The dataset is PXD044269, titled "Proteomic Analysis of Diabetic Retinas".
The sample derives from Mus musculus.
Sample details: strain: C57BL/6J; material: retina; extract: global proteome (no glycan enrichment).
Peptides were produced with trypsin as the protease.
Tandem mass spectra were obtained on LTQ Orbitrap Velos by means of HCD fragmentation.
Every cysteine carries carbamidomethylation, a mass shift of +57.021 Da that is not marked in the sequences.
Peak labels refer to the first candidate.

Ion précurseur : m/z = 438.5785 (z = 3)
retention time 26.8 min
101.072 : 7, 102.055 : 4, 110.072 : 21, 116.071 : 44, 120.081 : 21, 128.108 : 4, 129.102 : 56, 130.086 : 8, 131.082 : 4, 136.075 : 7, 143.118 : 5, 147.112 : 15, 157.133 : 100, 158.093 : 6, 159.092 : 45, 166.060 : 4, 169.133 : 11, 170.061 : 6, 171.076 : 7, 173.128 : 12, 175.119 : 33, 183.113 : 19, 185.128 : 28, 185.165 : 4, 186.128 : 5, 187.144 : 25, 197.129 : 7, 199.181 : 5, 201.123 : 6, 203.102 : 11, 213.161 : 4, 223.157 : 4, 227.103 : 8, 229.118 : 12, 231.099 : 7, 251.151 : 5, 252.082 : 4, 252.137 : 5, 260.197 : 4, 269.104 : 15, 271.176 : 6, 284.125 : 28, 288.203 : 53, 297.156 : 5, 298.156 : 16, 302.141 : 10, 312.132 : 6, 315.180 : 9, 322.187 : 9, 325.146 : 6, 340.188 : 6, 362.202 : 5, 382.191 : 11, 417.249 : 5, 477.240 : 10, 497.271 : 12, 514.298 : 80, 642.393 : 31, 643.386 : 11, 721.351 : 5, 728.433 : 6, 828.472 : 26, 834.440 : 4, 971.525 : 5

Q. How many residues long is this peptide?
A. A total of 11 residues.

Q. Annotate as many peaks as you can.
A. y1 +R 175.119; y2 +I 288.203; y3 +E 417.249; y4 +P 514.298; y5 +K 642.393; y6 +W 828.472; y7 +E[Methyl] 971.525; b2 +AL 185.128; y1-NH3 158.093; y2-NH3 271.176; y4-NH3 497.271; a2 157.133; internal SE[Methyl]-CO 203.102; internal PE 227.103; internal SE[Methyl] 231.099; internal WK 315.180; internal PEI 340.188; imm. E 102.055; imm. W 159.092

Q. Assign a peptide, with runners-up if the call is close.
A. ALASE[Methyl]WKPEIR
How sure: 0.90

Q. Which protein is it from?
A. Neural cell adhesion molecule 1 (Ncam1, P13595), residues 641 to 651.